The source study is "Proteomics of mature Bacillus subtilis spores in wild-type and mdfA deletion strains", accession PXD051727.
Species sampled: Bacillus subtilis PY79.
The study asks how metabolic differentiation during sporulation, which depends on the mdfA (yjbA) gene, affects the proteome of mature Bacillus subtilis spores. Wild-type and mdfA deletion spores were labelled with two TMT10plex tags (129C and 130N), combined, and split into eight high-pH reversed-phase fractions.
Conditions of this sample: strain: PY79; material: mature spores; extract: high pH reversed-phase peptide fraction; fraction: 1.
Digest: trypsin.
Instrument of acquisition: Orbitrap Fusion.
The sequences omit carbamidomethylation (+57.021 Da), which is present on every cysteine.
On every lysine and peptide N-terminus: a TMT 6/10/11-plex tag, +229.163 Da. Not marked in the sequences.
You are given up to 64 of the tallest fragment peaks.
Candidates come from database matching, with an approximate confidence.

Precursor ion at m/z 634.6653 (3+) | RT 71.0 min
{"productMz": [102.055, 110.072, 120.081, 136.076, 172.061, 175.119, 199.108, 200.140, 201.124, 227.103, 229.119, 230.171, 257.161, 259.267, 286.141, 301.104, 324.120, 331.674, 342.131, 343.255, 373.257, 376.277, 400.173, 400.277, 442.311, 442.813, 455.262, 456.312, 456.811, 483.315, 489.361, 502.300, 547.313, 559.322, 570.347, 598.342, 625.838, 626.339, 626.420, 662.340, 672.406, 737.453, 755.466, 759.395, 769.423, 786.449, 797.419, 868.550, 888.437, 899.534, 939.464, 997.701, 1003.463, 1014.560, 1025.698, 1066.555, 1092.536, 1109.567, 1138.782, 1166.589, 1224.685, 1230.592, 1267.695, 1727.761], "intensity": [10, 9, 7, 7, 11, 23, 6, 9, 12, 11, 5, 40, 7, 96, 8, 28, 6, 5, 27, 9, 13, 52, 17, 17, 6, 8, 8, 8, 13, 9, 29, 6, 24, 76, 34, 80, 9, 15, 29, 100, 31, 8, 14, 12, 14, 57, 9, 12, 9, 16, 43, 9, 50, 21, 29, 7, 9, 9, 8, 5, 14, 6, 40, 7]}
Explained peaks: {"102.06": "imm. E", "175.12": "y(1)", "230.17": "cleaved tag", "257.16": "y(2)-NH3", "286.14": "internal GEV", "324.12": "internal DPE-H2O", "342.13": "internal DPE", "343.26": "b(1)", "373.26": "y(3)", "400.28": "b(2)", "483.32": "b(3)-CH4SO", "502.30": "y(4)", "547.31": "b(3)", "559.32": "y(5)", "598.34": "b(4)-CH4SO", "662.34": "b(4)", "672.41": "y(6)", "759.40": "b(5)", "769.42": "y(7)-NH3", "786.45": "y(7)", "888.44": "b(6)", "899.53": "y(8)", "939.46": "b(7)-CH4SO", "1003.46": "b(7)", "1014.56": "y(9)", "1166.59": "b(9)-CH4SO", "1230.59": "b(9)"}
Candidate sequences:
  LGM(ox)DPEDINIGEVVR - 99%
PTMs: oxidation on M3; Calculated mass: 1900.9767 Da; Matched intensity: 54%; Bonds covered: 13 of 14; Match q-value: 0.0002; Taxon: Bacillus subtilis; Stretches of unproven order: none